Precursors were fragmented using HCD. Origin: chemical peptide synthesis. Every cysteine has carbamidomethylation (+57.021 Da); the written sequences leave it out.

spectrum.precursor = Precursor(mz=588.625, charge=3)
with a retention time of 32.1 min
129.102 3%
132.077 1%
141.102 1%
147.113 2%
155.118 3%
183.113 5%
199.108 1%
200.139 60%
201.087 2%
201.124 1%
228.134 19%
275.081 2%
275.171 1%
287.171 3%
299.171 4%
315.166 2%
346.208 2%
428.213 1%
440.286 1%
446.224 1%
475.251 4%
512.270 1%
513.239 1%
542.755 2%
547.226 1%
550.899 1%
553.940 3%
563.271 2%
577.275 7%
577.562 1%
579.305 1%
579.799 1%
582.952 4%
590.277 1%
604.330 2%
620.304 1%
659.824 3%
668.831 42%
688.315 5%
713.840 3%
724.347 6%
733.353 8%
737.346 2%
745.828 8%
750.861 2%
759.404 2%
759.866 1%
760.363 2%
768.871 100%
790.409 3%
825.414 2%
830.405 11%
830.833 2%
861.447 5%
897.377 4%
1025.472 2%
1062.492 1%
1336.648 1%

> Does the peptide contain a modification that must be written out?
The answer is no.

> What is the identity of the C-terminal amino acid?
Lysine, i.e. K.

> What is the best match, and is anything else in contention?
NIAEPTLKCFDEAQK - 0.99

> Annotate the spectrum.
y1-H2O	129.102
y1	147.113
internal PT	199.108
a2	200.139
internal AE	201.087
b2	228.134
y2	275.171
b3	299.171
y3	346.208
b4	428.213
internal PTLK	440.286
y4	475.251
y8 2+	513.239
precursor-NH3 3+	582.952
y5	590.277
y10 2+	620.304
y11-H2O 2+	659.824
y11 2+	668.831
y12-H2O 2+	724.347
y12 2+	733.353
y6	737.346
y13-H2O 2+	759.866
y13-NH3 2+	760.363
y13 2+	768.871
y14 2+	825.414
y7	897.377
y8	1025.472
y11	1336.648